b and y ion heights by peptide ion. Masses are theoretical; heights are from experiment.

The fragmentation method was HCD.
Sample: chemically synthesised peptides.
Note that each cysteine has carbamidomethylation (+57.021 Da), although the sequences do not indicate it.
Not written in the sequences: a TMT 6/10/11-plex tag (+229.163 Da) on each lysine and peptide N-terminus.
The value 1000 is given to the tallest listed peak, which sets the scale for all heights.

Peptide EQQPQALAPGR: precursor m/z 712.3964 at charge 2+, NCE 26
* 175.119 : 1 <y1>
* 329.193 : 4 <y3>
* 359.213 : 3 <b1>
* 400.230 : 2 <y4>
* 487.271 : 2 <b2>
* 513.314 : 1 <y5>
* 584.352 : 1 <y6>
* 615.330 : 5 <b3>
* 712.383 : 1000 <b4>
* 809.463 : 5 <y8>
* 840.441 : 1 <b5>
* 911.478 : 2 <b6>
* 937.521 : 2 <y9>
* 1024.562 : 2 <b7>
* 1065.580 : 3 <y10>
* 1095.600 : 5 <b8>
* 1249.674 : 1 <b10>

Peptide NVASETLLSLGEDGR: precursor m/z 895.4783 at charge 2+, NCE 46
* 175.119 : 220 <y1>
* 232.140 : 1000 <y2>
* 344.213 : 890 <b1>
* 347.167 : 110 <y3>
* 443.282 : 330 <b2>
* 476.210 : 20 <y4>
* 514.319 : 270 <b3>
* 533.231 : 60 <y5>
* 601.351 : 150 <b4>
* 646.315 : 40 <y6>
* 730.393 : 230 <b5>
* 733.348 : 40 <y7>
* 831.441 : 190 <b6>
* 846.432 : 30 <y8>
* 944.525 : 40 <b7>
* 959.516 : 20 <y9>
* 1060.563 : 20 <y10>
* 1347.675 : 10 <y13>

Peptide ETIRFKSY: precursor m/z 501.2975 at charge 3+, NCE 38
* 182.081 : 300 <y1>
* 269.113 : 300 <y2>
* 359.213 : 450 <b1>
* 365.226 : 380 <b4^2>
* 438.761 : 40 <b5^2>
* 460.260 : 1000 <b2>
* 521.816 : 130 <y6^2>
* 572.340 : 460 <y7^2>
* 573.345 : 570 <b3>
* 626.371 : 420 <y3>
* 773.440 : 490 <y4>
* 876.514 : 110 <b5>

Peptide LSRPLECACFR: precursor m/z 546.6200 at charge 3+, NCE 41
* 175.119 : 969 <y1>
* 293.697 : 250 <b3^2>
* 322.187 : 219 <y2>
* 343.254 : 562 <b1>
* 398.766 : 109 <b5^2>
* 430.286 : 312 <b2>
* 463.287 : 484 <b6^2>
* 482.218 : 250 <y3>
* 526.736 : 62 <y8^2>
* 543.302 : 531 <b7^2>
* 553.255 : 453 <y4>
* 578.821 : 297 <b8^2>
* 586.387 : 94 <b3>
* 604.787 : 31 <y9^2>
* 648.303 : 125 <y10^2>
* 658.836 : 172 <b9^2>
* 713.286 : 812 <y5>
* 842.328 : 719 <y6>
* 925.567 : 47 <b6>
* 955.412 : 297 <y7>
* 1052.465 : 1000 <y8>
* 1156.635 : 47 <b8>

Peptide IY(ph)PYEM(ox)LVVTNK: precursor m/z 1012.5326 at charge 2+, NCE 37
* 343.254 : 930 <b1>
* 376.276 : 450 <y1>
* 490.319 : 410 <y2>
* 586.284 : 1000 <b2>
* 591.366 : 770 <y3>
* 683.337 : 20 <b3>
* 690.435 : 540 <y4>
* 789.503 : 230 <y5>
* 846.400 : 150 <b4>
* 902.587 : 140 <y6>
* 975.443 : 260 <b5>
* 1049.623 : 20 <y7>
* 1122.478 : 30 <b6>
* 1235.562 : 30 <b7>
* 1334.630 : 30 <b8>
* 1438.781 : 40 <y10>

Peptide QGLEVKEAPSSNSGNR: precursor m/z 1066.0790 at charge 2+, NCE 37
* 175.119 : 210 <y1>
* 358.229 : 400 <b1>
* 528.334 : 340 <b3>
* 657.377 : 910 <b4>
* 688.360 : 260 <y11^2>
* 737.894 : 400 <y12^2>
* 756.445 : 350 <b5>
* 818.375 : 640 <y8>
* 887.468 : 530 <y15^2>
* 889.412 : 1000 <y9>
* 979.023 : 350 <b15^2>
* 1018.455 : 470 <y10>
* 1113.703 : 540 <b6>
* 1242.746 : 900 <b7>
* 1313.783 : 430 <b8>
* 1375.713 : 520 <y11>
* 1474.781 : 350 <y12>
* 1603.824 : 380 <y13>
* 1773.929 : 450 <y15>